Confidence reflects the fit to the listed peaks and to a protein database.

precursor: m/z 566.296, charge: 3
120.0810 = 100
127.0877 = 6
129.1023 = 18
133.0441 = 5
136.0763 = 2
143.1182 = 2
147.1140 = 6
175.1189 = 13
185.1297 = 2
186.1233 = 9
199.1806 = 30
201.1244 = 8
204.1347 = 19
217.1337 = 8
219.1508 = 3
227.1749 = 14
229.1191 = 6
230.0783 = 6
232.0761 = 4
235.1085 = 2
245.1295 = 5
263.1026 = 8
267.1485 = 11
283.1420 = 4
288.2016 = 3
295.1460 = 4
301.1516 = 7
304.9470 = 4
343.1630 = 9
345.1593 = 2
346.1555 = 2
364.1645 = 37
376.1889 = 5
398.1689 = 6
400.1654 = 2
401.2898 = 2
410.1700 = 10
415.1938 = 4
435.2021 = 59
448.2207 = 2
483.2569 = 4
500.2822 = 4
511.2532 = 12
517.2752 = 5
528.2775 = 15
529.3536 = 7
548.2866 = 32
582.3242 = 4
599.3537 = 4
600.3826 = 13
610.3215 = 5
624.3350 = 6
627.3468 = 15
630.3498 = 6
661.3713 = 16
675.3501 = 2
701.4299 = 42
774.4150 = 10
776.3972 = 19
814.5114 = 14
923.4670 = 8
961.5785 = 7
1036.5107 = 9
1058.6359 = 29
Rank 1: GKDNLVFFDLIAC[+57.0215]GK (secure)
Molecular formula: C77H121N19O22S
Monoisotopic mass: 1695.8654 Da
Explained intensity: 74%
Cleavages seen: 13 of 14
Taxon: Dreissena polymorpha
Peak annotations: 120.0810 imm F; 435.2021 y4+; 364.1645 y3+; 548.2866 y5+; 199.1806 int(LI-CO); 204.1347 y2+; 776.3972 y7+; 129.1023 y1-H2O+; 661.3713 y6+; 627.3468 b6+; 528.2775 b5+; 227.1749 int(LI); 511.2532 b5-NH3+; 267.1485 int(FF-CO); 774.4150 b7+; 410.1700 int(FFD); 343.1630 int(DNL); 1036.5107 b9+; 186.1233 b2+; 201.1244 int(DL-CO); 263.1026 int(FD); 923.4670 y8+; 301.1516 b3+; 147.1140 y1+; 230.0783 int(DN); 229.1191 int(DL); 398.1689 b4-NH3+; 610.3215 b6-NH3+; 133.0441 imm C(cam); 376.1889 int(FDL); 283.1420 b3-H2O+; 500.2822 a5+; 295.1460 int(FF); 415.1938 b4+; 599.3537 a6+; 232.0761 int(AC[+57.0215]); 345.1593 int(IAC[+57.0215]); 346.1555 y3-H2O+; 235.1085 int(FD-CO); 185.1297 int(IA)

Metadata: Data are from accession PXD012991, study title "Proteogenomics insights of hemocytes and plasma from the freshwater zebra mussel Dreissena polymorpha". Taxonomy: Dreissena polymorpha. Proteins were cut into peptides with trypsin. Data acquired on Q Exactive.